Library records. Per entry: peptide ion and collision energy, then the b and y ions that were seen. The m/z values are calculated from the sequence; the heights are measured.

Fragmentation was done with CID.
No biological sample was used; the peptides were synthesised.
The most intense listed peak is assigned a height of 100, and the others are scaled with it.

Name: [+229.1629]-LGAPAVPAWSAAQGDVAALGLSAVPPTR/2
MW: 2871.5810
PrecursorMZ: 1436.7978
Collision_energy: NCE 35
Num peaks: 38
400.276 5 b2
470.272 38 y4
471.313 41 b3
568.366 7 b4
569.341 6 y5
639.403 60 b5
640.378 11 y6
712.399 3 y15++
727.410 11 y7
738.471 100 b6
835.524 1 b7
840.494 4 y8
897.515 26 y9
906.561 11 b8
1010.599 16 y10
1068.066 1 y22++
1081.636 20 y11
1092.640 12 b9
1152.674 23 y12
1179.672 9 b10
1250.709 12 b11
1251.742 96 y13
1265.674 2 y27++
1321.747 14 b12
1366.769 9 y14
1423.790 17 y15
1449.805 9 b13
1506.827 4 b14
1551.849 15 y16
1621.854 42 b15
1622.886 40 y17
1693.923 19 y18
1720.922 11 b16
1780.955 36 y19
1791.959 10 b17
1862.996 10 b18
1967.035 16 y20
1976.080 13 b19

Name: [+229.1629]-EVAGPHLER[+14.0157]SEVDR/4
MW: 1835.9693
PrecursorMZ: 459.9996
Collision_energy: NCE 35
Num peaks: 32
175.119 26 y1
195.111 1 y3++
290.146 5 y2
339.849 1 y8+++
359.213 27 b1
385.535 37 y9+++
388.206 17 y6++
389.214 18 y3
410.729 28 b6++
411.570 20 b9+++
417.886 71 y10+++
436.893 39 y11+++
440.580 7 b10+++
452.728 27 y7++
467.271 2 b7++
483.595 14 b11+++
493.595 12 y13+++
509.270 100 y8++
516.617 2 b12+++
518.257 13 y4
529.318 26 b3
554.960 84 b13+++
577.799 91 y9++
586.340 90 b4
605.289 9 y5
626.326 24 y10++
654.836 27 y11++
660.367 1 b10++
683.393 8 b5
690.355 12 y12++
724.888 3 b11++
739.889 6 y13++

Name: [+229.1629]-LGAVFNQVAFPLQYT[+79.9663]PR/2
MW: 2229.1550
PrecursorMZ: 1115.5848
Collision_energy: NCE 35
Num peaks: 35
343.254 9 b1
400.276 6 b2
453.186 6 y3
471.313 11 b3
570.381 19 b4
616.249 4 y4
636.313 2 y10++
700.342 3 y11++
717.450 13 b5
744.308 3 y5
757.364 2 y12++
830.898 9 y13++
831.493 19 b6
857.392 15 y6
880.432 9 y14++
915.951 8 y15++
944.461 4 y16++
954.444 49 y7
959.551 44 b7
1058.620 100 b8
1101.513 12 y8
1129.657 50 b9
1172.550 20 y9
1271.618 6 y10
1276.725 97 b10
1373.778 3 b11
1399.677 7 y11
1486.862 13 b12
1513.720 7 y12
1614.921 12 b13
1660.788 9 y13
1759.857 4 y14
1777.984 10 b14
1887.915 5 y16
1958.998 1 b15

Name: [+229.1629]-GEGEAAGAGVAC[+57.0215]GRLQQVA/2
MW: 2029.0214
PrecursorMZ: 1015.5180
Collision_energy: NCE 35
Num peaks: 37
416.234 16 b2
445.241 2 y4
473.256 7 b3
558.325 1 y5
602.298 41 b4
643.835 1 y13++
673.335 28 b5
714.426 4 y6
736.859 18 b14++
744.373 33 b6
771.447 13 y7
779.394 4 y16++
793.401 5 b15++
801.394 22 b7
857.431 30 b16++
872.431 26 b8
921.460 100 b17++
929.453 23 b9
931.478 15 y8
970.994 91 b18++
1002.515 15 y9
1028.521 24 b10
1099.558 20 b11
1101.583 7 y10
1158.605 28 y11
1229.642 13 y12
1259.589 10 b12
1286.663 43 y13
1316.610 4 b13
1357.700 28 y14
1428.738 40 y15
1472.711 4 b14
1557.780 8 y16
1585.795 3 b15
1614.802 26 y17
1713.854 4 b16
1743.844 4 y18

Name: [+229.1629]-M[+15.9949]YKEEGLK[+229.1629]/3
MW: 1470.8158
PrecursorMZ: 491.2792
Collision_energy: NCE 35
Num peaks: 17
245.184 3 y2++
273.694 1 y3++
334.686 4 b3++
338.216 2 y4++
376.276 100 y1
377.206 28 b1
399.207 25 b4++
402.737 3 y5++
463.728 26 b5++
466.784 3 y6++
540.269 35 b2
546.381 87 y3
548.316 15 y7++
668.364 17 b3
675.424 32 y4
797.406 3 b4
804.466 9 y5

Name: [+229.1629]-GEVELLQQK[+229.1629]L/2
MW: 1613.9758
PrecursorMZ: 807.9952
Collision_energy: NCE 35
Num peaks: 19
287.192 6 b1
416.234 47 b2
486.326 4 y6++
489.360 35 y2
515.303 28 b3
600.382 15 y8++
617.418 39 y3
644.345 87 b4
742.448 100 b9++
745.477 55 y4
757.429 68 b5
858.561 55 y5
870.513 65 b6
971.645 55 y6
998.572 44 b7
1100.688 42 y7
1126.631 30 b8
1199.756 34 y8
1328.799 8 y9

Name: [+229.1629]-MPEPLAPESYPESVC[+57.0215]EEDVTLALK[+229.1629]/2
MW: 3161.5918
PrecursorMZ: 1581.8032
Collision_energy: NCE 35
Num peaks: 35
489.360 8 y2
560.397 21 y3
587.306 48 b3
673.481 9 y4
684.359 7 b4
774.529 25 y5
796.924 5 y12++
797.443 50 b5
868.480 99 b6
873.597 37 y6
909.971 4 y14++
965.533 2 b7
988.624 12 y7
991.503 1 y15++
1094.575 16 b8
1099.540 2 y17++
1117.667 11 y8
1148.067 19 y18++
1181.607 10 b9
1183.585 3 y19++
1240.127 1 y20++
1246.709 11 y9
1288.654 13 y21++
1344.671 50 b10
1353.175 1 y22++
1401.701 31 y23++
1406.740 37 y10
1505.808 15 y11
1592.840 11 y12
1657.798 6 b13
1721.883 3 y13
1756.866 11 b14
1818.936 100 y14
1916.897 2 b15
1981.999 15 y15

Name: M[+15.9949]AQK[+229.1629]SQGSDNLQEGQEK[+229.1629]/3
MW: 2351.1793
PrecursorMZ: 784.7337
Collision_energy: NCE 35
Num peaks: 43
317.192 1 y3++
345.703 1 y4++
347.138 2 b3
352.702 2 b4++
376.276 43 y1
396.218 1 b5++
410.224 2 y5++
460.247 6 b6++
474.253 9 y6++
488.758 4 b7++
505.318 47 y2
530.795 6 y7++
532.274 3 b8++
587.817 3 y8++
589.787 9 b9++
633.377 26 y3
645.330 2 y9++
646.809 13 b10++
690.398 100 y4
703.351 70 b11++
704.396 33 b4
717.357 16 y11++
767.380 88 b12++
791.428 6 b5
819.441 74 y5
824.902 15 y13++
831.901 76 b13++
860.412 17 b14++
919.487 13 b6
924.441 34 b15++
947.500 48 y6
976.508 4 b7
988.963 37 b16++
1003.531 9 y14++
1060.584 9 y7
1063.540 4 b8
1174.627 9 y8
1178.567 5 b9
1289.653 3 y9
1292.610 3 b10
1376.686 1 y10
1405.694 7 b11
1433.707 5 y11

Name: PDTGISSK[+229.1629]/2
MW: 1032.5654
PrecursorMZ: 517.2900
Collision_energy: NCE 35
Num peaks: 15
213.087 8 b2
314.135 11 b3
371.156 8 b4
376.276 14 y1
411.250 5 y6++
463.308 26 y2
468.764 2 y7++
484.240 31 b5
550.340 100 y3
571.272 7 b6
658.304 3 b7
663.424 11 y4
720.445 14 y5
821.493 14 y6
936.520 2 y7

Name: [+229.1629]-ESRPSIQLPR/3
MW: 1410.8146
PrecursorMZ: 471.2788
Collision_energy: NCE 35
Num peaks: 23
175.119 12 y1
257.161 1 y4++
272.172 14 y2
301.677 69 b3++
313.703 2 y5++
350.203 2 b4++
359.213 50 b1
385.256 24 y3
393.719 6 b5++
405.745 15 y7++
446.245 14 b2
450.261 32 b6++
483.796 3 y8++
513.314 49 y4
514.290 94 b7++
527.312 96 y9++
570.832 100 b8++
602.346 5 b3
619.359 23 b9++
626.398 18 y5
713.430 9 y6
810.483 54 y7
1027.573 2 b7

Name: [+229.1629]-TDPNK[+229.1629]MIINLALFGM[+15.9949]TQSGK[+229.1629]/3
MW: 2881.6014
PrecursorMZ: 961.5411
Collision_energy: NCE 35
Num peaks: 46
376.276 8 y1
433.297 9 y2
446.245 25 b2
477.250 1 y7++
507.803 1 b5++
520.329 14 y3
550.784 2 y8++
573.323 6 b6++
607.326 2 y9++
629.865 17 b7++
642.845 2 y10++
648.388 7 y4
686.407 15 b8++
743.429 29 b9++
749.435 18 y5
799.971 51 b10++
812.950 1 y13++
835.489 100 b11++
892.031 97 b12++
896.471 9 y6
935.012 26 y15++
953.492 15 y7
965.565 4 b13++
994.076 23 b14++
1014.598 1 b5
1067.594 15 b15++
1100.561 23 y8
1113.641 1 y16++
1118.118 8 b16++
1145.639 2 b6
1182.147 19 b17++
1213.645 12 y9
1219.189 35 y18++
1225.663 16 b18++
1254.174 6 b19++
1258.723 3 b7
1276.703 2 y19++
1284.682 9 y10
1371.807 3 b8
1397.766 2 y11
1485.850 1 b9
1511.809 3 y12
1598.934 1 b10
1624.893 2 y13
1669.971 2 b11
1783.055 2 b12

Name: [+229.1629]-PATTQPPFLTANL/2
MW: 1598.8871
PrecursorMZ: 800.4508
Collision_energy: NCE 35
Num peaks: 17
246.145 1 y2
317.182 1 y3
398.260 2 b2
418.230 4 y4
499.308 2 b3
531.314 4 y5
600.355 5 b4
678.382 6 y6
728.414 100 b5
775.435 2 y7
872.488 66 y8
1000.546 3 y9
1069.588 9 b8
1182.672 13 b9
1202.642 1 y11
1283.720 4 b10
1354.757 4 b11

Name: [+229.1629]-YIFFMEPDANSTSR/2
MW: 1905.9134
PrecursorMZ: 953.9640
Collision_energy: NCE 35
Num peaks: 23
363.199 1 y3
393.234 36 b1
450.231 2 y4
506.318 35 b2
564.274 2 y5
635.311 100 y6
653.386 38 b3
750.338 4 y7
800.454 42 b4
847.390 80 y8
931.495 40 b5
976.433 17 y9
1060.537 83 b6
1107.474 31 y10
1157.590 2 b7
1254.542 36 y11
1272.617 52 b8
1343.654 3 b9
1401.610 46 y12
1457.697 3 b10
1514.694 25 y13
1544.729 1 b11
1732.809 2 b13